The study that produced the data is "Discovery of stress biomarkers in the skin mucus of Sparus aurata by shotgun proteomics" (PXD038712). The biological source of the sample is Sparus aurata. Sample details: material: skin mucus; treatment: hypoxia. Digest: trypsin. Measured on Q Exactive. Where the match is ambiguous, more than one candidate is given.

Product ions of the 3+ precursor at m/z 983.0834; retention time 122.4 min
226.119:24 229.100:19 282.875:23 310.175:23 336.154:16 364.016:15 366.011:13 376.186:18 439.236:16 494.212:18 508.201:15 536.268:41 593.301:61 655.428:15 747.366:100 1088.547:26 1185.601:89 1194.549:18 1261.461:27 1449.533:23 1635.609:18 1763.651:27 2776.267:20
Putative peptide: KPEDWDEDMDGEWEPPMIPNPEYK - 90%
Chemical formula: C131H183N29O45S2
Error: -2.7 ppm
Share of listed intensity explained: 63%
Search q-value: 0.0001
Observed mass: 2946.228 Da
Fragment matches:
310.18  y2
536.27  y4
747.37  y6
1088.55  y9
1185.60  y10
593.30  y10^2+
508.20  b8^2+
1261.46  b10
229.10  internal-PM
439.24  internal-PPMI